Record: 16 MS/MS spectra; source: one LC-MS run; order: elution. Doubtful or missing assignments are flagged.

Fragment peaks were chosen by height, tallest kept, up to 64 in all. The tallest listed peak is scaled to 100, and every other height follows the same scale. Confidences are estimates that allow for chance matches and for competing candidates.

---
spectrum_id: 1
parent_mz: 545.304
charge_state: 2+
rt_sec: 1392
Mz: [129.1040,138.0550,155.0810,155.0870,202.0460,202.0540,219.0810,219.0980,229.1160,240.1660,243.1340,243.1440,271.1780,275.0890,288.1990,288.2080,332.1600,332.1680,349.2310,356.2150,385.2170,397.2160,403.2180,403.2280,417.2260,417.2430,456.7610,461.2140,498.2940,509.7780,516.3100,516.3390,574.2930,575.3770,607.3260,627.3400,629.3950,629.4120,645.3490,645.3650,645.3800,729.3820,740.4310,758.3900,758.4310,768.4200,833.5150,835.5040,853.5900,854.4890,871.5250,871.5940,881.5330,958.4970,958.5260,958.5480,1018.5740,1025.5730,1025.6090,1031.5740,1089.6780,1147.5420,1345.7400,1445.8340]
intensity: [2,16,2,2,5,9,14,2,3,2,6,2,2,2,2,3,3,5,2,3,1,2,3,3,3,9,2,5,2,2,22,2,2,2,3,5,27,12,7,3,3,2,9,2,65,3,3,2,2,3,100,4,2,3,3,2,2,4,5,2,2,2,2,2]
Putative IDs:
- AM(+15.99)IELVERL, 0.99
Modified residues: oxidation on M2
Calculated mass: 1088.5900 Da
Assigned peaks:
b(2)-CH4SO: 155.0810
b(2): 219.0810
internal VE: 229.1160
internal IE: 243.1340
y(2)-NH3: 271.1780
y(2): 288.1990
b(3): 332.1600
internal IEL: 356.2150
internal VER: 385.2170
y(3): 417.2430
b(4): 461.2140
y(4)-H2O: 498.2940
y(8)^2+: 509.7780
y(4): 516.3100
b(5): 574.2930
y(5): 629.3950
y(6)-H2O: 740.4310
y(6): 758.4310
y(7)-NH3: 854.4890
y(7): 871.5250
b(8): 958.4970
y(8): 1018.5740

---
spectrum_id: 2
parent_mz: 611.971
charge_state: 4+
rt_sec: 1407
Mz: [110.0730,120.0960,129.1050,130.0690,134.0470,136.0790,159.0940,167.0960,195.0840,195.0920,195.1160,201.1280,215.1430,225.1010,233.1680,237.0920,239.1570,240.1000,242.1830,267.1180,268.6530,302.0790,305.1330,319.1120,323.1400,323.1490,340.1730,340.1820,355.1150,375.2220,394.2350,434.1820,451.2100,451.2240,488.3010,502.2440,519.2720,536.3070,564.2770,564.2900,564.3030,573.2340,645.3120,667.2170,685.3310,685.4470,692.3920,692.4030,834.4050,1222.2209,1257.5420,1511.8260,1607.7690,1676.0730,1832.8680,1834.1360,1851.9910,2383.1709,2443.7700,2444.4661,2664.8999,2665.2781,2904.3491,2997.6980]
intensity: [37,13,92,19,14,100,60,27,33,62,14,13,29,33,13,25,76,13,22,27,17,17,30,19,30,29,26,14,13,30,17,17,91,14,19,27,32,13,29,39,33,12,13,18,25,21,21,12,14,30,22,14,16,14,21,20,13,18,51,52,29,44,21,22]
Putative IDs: none found

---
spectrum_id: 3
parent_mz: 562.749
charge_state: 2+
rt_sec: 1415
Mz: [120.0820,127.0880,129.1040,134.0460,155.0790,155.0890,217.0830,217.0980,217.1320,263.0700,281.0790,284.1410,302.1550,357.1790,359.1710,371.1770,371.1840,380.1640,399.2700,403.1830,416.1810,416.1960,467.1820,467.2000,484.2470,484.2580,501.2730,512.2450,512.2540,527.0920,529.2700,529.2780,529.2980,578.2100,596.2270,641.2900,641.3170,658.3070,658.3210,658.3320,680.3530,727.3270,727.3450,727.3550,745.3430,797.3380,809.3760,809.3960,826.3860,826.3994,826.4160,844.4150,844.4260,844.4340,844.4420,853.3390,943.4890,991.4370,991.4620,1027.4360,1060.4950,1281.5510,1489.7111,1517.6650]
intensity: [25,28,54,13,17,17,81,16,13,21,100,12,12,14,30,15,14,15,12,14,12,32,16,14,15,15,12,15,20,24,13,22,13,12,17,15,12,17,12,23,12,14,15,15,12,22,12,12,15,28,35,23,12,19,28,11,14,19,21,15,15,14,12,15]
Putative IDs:
- GPFNIESVM(+15.99)D, 0.99
Modified residues: oxidation on M9
Calculated mass: 1123.4856 Da
Assigned peaks:
imm(F): 120.0820
a(2): 127.0880
y(1): 134.0460
b(2): 155.0790
y(2)-CH4SO: 217.0830
y(2)-H2O: 263.0700
y(2): 281.0790
b(3)-H2O: 284.1410
b(3): 302.1550
internal NIE: 357.1790
internal PFN: 359.1710
y(4)-CH4SO: 403.1830
b(4): 416.1960
y(4): 467.1820
b(5)-NH3: 512.2540
b(5): 529.2780
y(5)-H2O: 578.2100
y(5): 596.2270
b(6)-NH3: 641.2900
b(6): 658.3210
b(7)-H2O: 727.3450
b(7): 745.3430
b(8)-H2O: 826.4160
b(8): 844.4150
b(9): 991.4620

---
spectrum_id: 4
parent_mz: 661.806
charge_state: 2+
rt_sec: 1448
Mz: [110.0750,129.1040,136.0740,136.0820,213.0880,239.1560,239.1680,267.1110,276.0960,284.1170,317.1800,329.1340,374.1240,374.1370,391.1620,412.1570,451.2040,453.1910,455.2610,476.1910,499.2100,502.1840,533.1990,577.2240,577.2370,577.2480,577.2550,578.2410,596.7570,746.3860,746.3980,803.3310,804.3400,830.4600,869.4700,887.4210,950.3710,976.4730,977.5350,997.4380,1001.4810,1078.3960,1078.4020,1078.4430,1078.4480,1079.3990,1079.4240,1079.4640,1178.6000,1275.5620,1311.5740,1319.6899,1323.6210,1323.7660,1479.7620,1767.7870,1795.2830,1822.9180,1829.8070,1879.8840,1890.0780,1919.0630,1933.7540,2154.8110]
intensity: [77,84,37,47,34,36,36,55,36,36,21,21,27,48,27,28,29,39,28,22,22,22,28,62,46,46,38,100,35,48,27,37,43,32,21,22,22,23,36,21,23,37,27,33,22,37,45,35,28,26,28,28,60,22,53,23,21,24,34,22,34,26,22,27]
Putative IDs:
- HEYFPEM(+15.99)QIL, 0.80
- none of these, 0.20
Assigned peaks:
imm(Y): 136.0740
b(2): 267.1110
b(3)-H2O: 412.1570
b(4): 577.2370
y(6): 746.3860
b(6): 803.3310
b(7): 950.3710
b(8): 1078.4430

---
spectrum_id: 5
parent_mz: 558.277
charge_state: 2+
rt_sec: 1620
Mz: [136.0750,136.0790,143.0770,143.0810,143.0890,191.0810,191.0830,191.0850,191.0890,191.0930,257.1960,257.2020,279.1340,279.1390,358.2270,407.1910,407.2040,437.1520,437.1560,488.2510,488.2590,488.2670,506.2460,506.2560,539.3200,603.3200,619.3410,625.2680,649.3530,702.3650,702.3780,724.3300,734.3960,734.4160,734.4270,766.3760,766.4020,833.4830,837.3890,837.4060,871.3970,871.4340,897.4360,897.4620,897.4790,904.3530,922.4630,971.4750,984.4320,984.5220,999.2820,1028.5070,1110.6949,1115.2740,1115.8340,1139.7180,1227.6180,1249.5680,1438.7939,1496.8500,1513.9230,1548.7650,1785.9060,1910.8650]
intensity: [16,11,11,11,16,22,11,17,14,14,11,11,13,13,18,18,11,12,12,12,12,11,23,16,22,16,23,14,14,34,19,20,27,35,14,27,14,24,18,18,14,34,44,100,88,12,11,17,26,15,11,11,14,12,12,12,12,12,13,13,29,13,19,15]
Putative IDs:
- SMYDKVLM(+15.99)L, 0.98
Modified residues: oxidation on M8
Calculated mass: 1114.5403 Da
Assigned peaks:
imm(Y): 136.0750
a(2): 191.0850
y(2): 279.1390
internal YDK: 407.1910
y(8)-NH3^2+: 506.2460
b(5): 625.2680
b(6): 724.3300
y(6): 734.4160
y(7)-CH4SO: 833.4830
y(7): 897.4790

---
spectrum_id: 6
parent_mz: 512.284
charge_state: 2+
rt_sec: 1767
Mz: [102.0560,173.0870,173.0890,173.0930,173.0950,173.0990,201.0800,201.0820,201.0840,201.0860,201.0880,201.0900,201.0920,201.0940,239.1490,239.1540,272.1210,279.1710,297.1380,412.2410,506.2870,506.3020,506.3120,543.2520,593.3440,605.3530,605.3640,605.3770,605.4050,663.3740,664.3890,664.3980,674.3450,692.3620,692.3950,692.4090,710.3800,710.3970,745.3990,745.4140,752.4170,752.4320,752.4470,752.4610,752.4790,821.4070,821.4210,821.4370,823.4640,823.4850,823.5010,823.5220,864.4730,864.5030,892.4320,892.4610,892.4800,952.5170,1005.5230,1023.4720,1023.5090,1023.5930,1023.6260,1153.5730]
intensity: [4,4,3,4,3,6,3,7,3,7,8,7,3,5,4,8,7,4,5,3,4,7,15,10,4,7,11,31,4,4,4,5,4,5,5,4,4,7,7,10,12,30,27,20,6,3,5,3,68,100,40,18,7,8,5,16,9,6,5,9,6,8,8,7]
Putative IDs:
- AEAFVRAFL, 0.98
Modified residues: none
Calculated mass: 1022.5549 Da
Assigned peaks:
imm(E): 102.0560
a(2): 173.0930
b(2): 201.0860
b(3): 272.1210
y(2): 279.1710
y(7)^2+: 412.2410
y(4): 506.3120
y(5): 605.3770
b(7): 745.3990
y(6): 752.4470
y(7): 823.4850
a(8): 864.4730
b(8): 892.4610
y(8): 952.5170

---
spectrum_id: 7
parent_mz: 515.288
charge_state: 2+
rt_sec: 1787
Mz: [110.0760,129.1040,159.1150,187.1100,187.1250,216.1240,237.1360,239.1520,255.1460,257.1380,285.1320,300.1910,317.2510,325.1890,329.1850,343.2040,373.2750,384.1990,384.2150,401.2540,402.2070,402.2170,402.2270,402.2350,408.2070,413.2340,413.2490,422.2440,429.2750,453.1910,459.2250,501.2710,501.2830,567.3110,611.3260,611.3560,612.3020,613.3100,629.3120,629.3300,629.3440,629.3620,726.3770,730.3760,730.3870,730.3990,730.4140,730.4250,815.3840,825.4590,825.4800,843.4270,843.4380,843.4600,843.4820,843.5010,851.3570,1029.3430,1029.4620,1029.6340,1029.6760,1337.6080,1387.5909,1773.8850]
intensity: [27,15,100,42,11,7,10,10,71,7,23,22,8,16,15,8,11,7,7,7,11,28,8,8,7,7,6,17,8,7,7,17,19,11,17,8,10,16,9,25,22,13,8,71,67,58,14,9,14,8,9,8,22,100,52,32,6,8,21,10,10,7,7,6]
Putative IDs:
- SVITQVFHV, 0.98
Modified residues: none
Calculated mass: 1028.5655 Da
Assigned peaks:
a(2): 159.1150
b(2): 187.1100
y(2)-H2O: 237.1360
y(2): 255.1460
b(3): 300.1910
internal TQV: 329.1850
y(3): 402.2170
y(7)-H2O^2+: 413.2340
y(7)^2+: 422.2440
y(4): 501.2830
y(5)-NH3: 612.3020
y(5): 629.3440
y(6): 730.3870
y(7)-H2O: 825.4590
y(7): 843.4820

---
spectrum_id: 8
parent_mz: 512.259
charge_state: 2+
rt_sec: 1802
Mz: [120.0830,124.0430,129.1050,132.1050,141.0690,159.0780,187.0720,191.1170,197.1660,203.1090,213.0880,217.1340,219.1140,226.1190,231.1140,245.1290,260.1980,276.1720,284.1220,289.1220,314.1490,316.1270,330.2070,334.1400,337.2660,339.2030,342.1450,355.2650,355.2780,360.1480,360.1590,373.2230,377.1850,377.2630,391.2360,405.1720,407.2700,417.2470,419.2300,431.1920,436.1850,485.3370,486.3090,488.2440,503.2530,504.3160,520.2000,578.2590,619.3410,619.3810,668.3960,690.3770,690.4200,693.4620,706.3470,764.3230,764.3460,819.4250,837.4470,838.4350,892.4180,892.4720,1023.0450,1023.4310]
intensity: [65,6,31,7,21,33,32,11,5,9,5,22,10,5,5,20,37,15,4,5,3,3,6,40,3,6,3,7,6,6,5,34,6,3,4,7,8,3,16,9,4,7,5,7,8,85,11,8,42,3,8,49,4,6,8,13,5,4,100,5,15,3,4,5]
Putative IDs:
- GEFADPFKL, 0.98
Modified residues: none
Calculated mass: 1022.5073 Da
Assigned peaks:
imm(F): 120.0830
a(2): 159.0780
b(2): 187.0720
internal FA-CO: 191.1170
internal DP: 213.0880
internal PF-CO: 217.1340
internal FA: 219.1140
internal PF: 245.1290
y(2): 260.1980
internal FK: 276.1720
internal ADP: 284.1220
b(3)-H2O: 316.1270
b(3): 334.1400
internal PFK: 373.2230
b(4): 405.1720
y(3): 407.2700
y(7)^2+: 419.2300
internal FADP: 431.1920
y(4)-H2O: 486.3090
precursor-H2O^2+: 503.2530
y(4): 504.3160
b(5): 520.2000
y(5): 619.3410
y(6): 690.3770
b(7): 764.3230
y(7)-H2O: 819.4250
y(7): 837.4470
b(8): 892.4180

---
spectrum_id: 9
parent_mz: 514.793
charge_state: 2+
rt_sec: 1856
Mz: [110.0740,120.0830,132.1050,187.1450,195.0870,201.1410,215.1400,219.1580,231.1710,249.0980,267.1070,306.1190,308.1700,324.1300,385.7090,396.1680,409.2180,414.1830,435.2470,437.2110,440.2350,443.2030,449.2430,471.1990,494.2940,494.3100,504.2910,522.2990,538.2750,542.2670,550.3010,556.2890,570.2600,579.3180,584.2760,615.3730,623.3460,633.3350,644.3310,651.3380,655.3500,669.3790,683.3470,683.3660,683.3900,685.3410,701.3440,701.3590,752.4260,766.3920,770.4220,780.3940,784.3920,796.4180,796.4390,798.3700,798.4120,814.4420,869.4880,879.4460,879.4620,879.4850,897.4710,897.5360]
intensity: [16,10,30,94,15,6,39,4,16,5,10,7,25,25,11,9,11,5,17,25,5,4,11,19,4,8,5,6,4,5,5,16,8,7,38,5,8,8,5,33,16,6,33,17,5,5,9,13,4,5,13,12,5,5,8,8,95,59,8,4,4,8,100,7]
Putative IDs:
- TLLGHEFVL, 0.99
Modified residues: none
Calculated mass: 1027.5702 Da
Assigned peaks:
imm(H): 110.0740
imm(F): 120.0830
a(2): 187.1450
internal GH: 195.0870
b(2): 215.1400
y(2): 231.1710
internal HE-H2O: 249.0980
internal HE: 267.1070
internal GHE-H2O: 306.1190
internal LGH: 308.1700
internal GHE: 324.1300
internal LGHE: 437.2110
b(8)-H2O^2+: 440.2350
b(8)^2+: 449.2430
internal GHEF: 471.1990
a(5): 494.3100
b(5)-H2O: 504.2910
b(5): 522.2990
a(6): 623.3460
b(6)-H2O: 633.3350
y(5): 644.3310
b(6): 651.3380
y(6)-H2O: 683.3470
y(6): 701.3590
b(7)-H2O: 780.3940
y(7)-H2O: 796.4390
b(7): 798.4120
y(7): 814.4420
a(8): 869.4880
b(8)-H2O: 879.4620
b(8): 897.4710

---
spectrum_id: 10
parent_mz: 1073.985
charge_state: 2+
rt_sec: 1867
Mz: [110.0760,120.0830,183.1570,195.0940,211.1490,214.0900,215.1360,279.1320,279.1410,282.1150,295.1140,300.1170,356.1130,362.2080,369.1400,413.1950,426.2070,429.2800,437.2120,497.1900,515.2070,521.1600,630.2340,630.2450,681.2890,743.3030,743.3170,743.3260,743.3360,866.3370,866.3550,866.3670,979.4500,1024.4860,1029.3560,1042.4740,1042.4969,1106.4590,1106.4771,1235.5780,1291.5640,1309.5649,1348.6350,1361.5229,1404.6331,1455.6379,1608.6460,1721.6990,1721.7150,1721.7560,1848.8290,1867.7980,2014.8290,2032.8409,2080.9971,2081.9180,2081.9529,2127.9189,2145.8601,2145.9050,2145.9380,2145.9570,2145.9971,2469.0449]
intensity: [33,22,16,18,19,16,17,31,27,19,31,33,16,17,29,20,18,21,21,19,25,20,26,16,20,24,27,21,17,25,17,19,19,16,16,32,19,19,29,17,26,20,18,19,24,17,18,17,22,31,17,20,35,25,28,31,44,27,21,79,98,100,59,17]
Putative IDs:
- LPSDSQDLGQHGLEEDFM(+15.99)L, 0.90
Modified residues: oxidation on M18
Calculated mass: 2145.9525 Da
Assigned peaks:
imm(F): 120.0830
y(2)-CH4SO: 215.1360
y(2): 279.1410
y(3)-CH4SO: 362.2080
b(4): 413.1950
y(3): 426.2070
b(7): 743.3170
y(9)-CH4SO: 1042.4740
y(9): 1106.4771
b(12): 1235.5780
y(11): 1291.5640
b(13): 1348.6350
y(12): 1404.6331
b(16): 1721.7560

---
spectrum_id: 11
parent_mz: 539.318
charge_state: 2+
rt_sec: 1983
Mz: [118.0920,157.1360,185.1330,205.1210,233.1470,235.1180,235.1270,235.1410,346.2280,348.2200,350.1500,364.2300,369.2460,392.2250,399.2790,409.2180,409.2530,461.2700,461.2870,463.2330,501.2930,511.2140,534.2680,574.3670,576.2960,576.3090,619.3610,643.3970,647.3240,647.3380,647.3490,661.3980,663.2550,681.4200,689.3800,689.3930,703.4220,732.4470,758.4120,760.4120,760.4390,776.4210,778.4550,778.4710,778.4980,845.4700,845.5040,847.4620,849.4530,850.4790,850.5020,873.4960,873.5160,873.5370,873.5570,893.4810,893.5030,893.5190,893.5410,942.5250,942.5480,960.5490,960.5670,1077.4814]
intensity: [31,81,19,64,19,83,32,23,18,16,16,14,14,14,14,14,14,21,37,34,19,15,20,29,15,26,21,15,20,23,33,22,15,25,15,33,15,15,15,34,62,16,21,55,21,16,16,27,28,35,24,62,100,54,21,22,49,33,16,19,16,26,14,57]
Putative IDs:
- AIDPHLLLSV, 0.99
Modified residues: none
Calculated mass: 1076.6230 Da
Assigned peaks:
a(2): 157.1360
y(2): 205.1210
internal HLL: 364.2300
internal PHLL: 461.2870
b(5): 534.2680
internal PHLLL: 574.3670
b(6): 647.3490
internal PHLLLS: 661.3980
y(6): 681.4200
b(7): 760.4390
y(7): 778.4710
b(8): 873.5160
y(8): 893.5030
b(9)-H2O: 942.5480
b(9): 960.5490

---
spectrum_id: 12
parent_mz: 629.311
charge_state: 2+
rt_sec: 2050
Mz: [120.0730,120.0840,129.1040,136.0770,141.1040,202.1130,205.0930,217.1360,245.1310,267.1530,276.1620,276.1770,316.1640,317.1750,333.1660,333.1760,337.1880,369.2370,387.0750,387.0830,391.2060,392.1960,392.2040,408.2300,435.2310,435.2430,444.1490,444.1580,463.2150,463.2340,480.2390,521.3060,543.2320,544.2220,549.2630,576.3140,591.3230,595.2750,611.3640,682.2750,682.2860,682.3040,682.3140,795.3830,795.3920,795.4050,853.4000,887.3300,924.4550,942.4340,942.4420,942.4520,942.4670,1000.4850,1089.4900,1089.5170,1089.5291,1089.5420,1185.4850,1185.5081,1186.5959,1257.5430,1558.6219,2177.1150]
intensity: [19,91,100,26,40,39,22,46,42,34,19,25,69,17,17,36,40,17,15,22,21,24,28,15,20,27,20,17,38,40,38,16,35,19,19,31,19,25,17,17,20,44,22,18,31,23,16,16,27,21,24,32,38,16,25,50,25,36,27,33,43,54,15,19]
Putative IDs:
- APFFLSDFKDA, 0.99
Modified residues: none
Calculated mass: 1256.6077 Da
Assigned peaks:
a(2): 141.1040
b(3): 316.1640
y(3): 333.1760
internal PFF: 392.1960
internal FFL: 408.2300
y(4)-NH3: 463.2150
b(4): 463.2340
y(4): 480.2390
b(5): 576.3140
y(5): 595.2750
y(6): 682.3040
y(7): 795.3920
y(8)-H2O: 924.4550
y(8): 942.4520
y(9): 1089.5291
y(10): 1186.5959

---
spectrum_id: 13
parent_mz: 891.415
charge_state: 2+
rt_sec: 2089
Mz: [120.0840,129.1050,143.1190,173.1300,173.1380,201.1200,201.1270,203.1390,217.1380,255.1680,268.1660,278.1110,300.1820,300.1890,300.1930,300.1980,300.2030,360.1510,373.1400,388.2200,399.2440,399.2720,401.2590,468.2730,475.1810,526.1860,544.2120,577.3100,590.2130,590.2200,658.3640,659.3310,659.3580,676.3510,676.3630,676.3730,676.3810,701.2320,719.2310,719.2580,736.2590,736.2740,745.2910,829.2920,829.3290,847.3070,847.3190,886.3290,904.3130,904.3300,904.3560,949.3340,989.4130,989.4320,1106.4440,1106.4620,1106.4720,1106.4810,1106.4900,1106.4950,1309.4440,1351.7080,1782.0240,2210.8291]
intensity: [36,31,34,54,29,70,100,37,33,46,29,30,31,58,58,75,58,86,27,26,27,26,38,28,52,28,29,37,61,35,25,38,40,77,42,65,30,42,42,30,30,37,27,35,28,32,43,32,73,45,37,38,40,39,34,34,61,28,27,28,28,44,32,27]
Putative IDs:
- SLVVNYPFDDDEQGLA, 0.90
Modified residues: none
Calculated mass: 1780.8156 Da
Assigned peaks:
a(2): 173.1300
b(2): 201.1200
y(2): 203.1390
b(3): 300.1930
y(4): 388.2200
b(6)-H2O: 658.3640
b(6)-NH3: 659.3310
b(6): 676.3630
y(10): 1106.4620

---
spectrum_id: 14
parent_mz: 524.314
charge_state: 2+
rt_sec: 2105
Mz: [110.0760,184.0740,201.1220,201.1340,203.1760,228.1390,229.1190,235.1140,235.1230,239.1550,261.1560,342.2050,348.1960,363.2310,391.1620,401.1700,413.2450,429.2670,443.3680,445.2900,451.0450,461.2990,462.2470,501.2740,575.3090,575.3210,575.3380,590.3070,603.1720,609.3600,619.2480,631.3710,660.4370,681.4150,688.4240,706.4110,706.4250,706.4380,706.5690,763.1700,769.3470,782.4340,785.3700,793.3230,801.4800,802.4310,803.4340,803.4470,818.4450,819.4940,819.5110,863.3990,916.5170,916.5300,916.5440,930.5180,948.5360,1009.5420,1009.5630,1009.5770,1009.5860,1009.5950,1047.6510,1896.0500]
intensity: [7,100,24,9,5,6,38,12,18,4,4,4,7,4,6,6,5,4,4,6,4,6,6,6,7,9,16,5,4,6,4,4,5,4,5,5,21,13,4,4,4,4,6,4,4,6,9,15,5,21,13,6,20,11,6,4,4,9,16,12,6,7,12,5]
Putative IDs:
- VELPHINLL, 0.95
Modified residues: none
Calculated mass: 1046.6124 Da
Assigned peaks:
a(2): 201.1220
b(2): 229.1190
b(3): 342.2050
internal PHIN: 462.2470
y(5): 609.3600
y(6): 706.4250
b(7): 803.4470
y(7): 819.5110
b(8): 916.5300
y(8): 948.5360

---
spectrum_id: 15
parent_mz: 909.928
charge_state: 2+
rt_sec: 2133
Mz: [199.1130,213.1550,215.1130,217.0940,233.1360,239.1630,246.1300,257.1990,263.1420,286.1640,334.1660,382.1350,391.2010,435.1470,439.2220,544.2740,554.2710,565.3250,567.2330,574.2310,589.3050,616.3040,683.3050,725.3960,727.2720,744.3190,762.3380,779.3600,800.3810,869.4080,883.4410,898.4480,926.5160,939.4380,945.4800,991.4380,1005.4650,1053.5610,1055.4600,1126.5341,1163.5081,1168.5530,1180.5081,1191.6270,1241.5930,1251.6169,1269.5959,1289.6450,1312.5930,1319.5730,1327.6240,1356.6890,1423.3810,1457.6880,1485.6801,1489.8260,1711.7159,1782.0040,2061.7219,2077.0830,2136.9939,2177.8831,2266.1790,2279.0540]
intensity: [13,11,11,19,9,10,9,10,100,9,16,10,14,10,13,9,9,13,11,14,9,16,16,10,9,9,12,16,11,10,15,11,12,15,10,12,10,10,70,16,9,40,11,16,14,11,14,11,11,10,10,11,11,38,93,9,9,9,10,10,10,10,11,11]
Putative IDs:
- GDSSIRYFEITSEAPF, 0.90
Modified residues: none
Calculated mass: 1817.8472 Da
Assigned peaks:
y(2): 263.1420
b(6): 616.3040
b(7)-NH3: 762.3380
b(7): 779.3600
b(9): 1055.4600
b(10): 1168.5530
b(11)-H2O: 1251.6169
b(11): 1269.5959
b(13): 1485.6801

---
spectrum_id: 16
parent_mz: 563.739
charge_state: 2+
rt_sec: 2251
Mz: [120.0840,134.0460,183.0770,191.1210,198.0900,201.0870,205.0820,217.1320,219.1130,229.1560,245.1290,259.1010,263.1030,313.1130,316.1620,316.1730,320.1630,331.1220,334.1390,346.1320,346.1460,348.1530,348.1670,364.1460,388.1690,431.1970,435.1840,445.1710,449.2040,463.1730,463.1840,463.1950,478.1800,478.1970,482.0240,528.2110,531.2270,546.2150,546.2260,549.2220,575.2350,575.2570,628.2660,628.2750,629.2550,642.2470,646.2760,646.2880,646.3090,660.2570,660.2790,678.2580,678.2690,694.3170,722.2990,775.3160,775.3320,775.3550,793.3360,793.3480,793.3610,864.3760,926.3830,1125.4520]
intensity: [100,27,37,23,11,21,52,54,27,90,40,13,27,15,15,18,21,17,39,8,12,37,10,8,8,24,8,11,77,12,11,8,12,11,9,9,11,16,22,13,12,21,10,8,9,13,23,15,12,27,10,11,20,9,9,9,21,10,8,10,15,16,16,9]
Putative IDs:
- (+42.01)-SAFDTNPFAD, 0.98
Modified residues: acetylation on the N-terminus
Calculated mass: 1125.4615 Da
Assigned peaks:
y(1): 134.0460
b(2)-H2O: 183.0770
b(2): 201.0870
y(2): 205.0820
internal DTN-H2O: 313.1130
a(3): 320.1630
internal DTN: 331.1220
y(3)-H2O: 334.1390
b(3): 348.1530
y(4)-H2O: 431.1970
b(4)-H2O: 445.1710
y(4): 449.2040
b(4): 463.1840
internal FDTN: 478.1970
b(5)-H2O: 546.2150
y(6)-H2O: 646.2880
b(6)-H2O: 660.2570
b(6): 678.2690
b(7): 775.3320
y(8): 926.3830

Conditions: The sample was taken from Homo sapiens. HLA-DQ affinity purification with SPVL3 antibody from cell pellets, acid elution, offline C18 RP-HPLC fractionation at pH 2 (2-min fractions), with iRT peptides added; nanoLC C18 gradient, TripleTOF 5600, positive mode IDA with CID. Recorded for this sample: run type: fraction series; strain: IHW09084; material: HLA-homozygous B lymphoblastoid cells; medium: RPMI with 15% fetal bovine serum and sodium pyruvate; extract: HLA-DQ-bound peptides (SPVL3 antibody affinity eluate); fraction: RP-HPLC fraction 24. A protease was not used on the sample before the peptides were measured. Instrument for these spectra: TripleTOF 5600.